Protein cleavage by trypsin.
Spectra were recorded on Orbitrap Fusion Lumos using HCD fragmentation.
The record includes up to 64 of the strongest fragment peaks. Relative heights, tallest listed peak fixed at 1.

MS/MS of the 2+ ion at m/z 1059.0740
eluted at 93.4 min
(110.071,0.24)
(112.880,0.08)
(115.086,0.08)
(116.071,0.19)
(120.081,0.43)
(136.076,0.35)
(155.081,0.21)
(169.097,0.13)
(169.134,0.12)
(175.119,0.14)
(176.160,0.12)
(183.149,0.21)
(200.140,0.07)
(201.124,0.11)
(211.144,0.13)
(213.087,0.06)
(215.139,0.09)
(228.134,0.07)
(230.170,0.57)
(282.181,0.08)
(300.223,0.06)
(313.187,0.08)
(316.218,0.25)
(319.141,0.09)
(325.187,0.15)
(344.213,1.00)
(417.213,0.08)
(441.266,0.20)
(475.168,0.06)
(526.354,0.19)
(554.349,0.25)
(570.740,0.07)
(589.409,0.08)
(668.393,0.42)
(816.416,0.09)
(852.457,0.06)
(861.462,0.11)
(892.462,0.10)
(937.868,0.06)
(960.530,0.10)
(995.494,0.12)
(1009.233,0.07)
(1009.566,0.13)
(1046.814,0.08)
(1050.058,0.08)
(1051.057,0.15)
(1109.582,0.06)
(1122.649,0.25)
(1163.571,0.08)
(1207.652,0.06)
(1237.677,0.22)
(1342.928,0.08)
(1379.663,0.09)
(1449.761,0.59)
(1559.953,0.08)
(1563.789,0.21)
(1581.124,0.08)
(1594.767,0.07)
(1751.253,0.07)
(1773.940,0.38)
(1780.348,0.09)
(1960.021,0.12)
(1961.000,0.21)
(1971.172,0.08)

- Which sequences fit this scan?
  [TMT6plex]-NPLNPDDIVSLTFSVTR (confidence 99%)

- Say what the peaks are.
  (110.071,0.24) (?)
(112.880,0.08) (?)
(115.086,0.08) (?)
(116.071,0.19) (?)
(120.081,0.43) (F immonium)
(136.076,0.35) (?)
(155.081,0.21) (?)
(169.097,0.13) (?)
(169.134,0.12) (?)
(175.119,0.14) (y1)
(176.160,0.12) (?)
(183.149,0.21) (PL-CO internal)
(200.140,0.07) (LN-CO internal)
(201.124,0.11) (SL internal)
(211.144,0.13) (PL internal)
(213.087,0.06) (PD internal)
(215.139,0.09) (LT internal)
(228.134,0.07) (LN internal)
(230.170,0.57) (intact tag)
(282.181,0.08) (?)
(300.223,0.06) (?)
(313.187,0.08) (?)
(316.218,0.25) (a1)
(319.141,0.09) (?)
(325.187,0.15) (PLN internal)
(344.213,1.00) (b1)
(417.213,0.08) (?)
(441.266,0.20) (b2)
(475.168,0.06) (?)
(526.354,0.19) (a3)
(554.349,0.25) (b3)
(570.740,0.07) (?)
(589.409,0.08) (?)
(668.393,0.42) (b4)
(816.416,0.09) (?)
(852.457,0.06) (?)
(861.462,0.11) (?)
(892.462,0.10) (?)
(937.868,0.06) (?)
(960.530,0.10) (?)
(995.494,0.12) (b7)
(1009.233,0.07) (?)
(1009.566,0.13) (y9)
(1046.814,0.08) (?)
(1050.058,0.08) (?)
(1051.057,0.15) (?)
(1109.582,0.06) (?)
(1122.649,0.25) (y10)
(1163.571,0.08) (?)
(1207.652,0.06) (b9)
(1237.677,0.22) (y11)
(1342.928,0.08) (?)
(1379.663,0.09) (?)
(1449.761,0.59) (y13)
(1559.953,0.08) (?)
(1563.789,0.21) (y14)
(1581.124,0.08) (?)
(1594.767,0.07) (?)
(1751.253,0.07) (?)
(1773.940,0.38) (y16)
(1780.348,0.09) (?)
(1960.021,0.12) (?)
(1961.000,0.21) (?)
(1971.172,0.08) (?)

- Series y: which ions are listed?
  y1, y9, y10, y11, y13, y14 and y16.

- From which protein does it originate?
  chorismate mutase (Synpcc7942_1915, Q31LX4), residues 37 to 53.

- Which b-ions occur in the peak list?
  b1, b2, b3, b4, b7 and b9.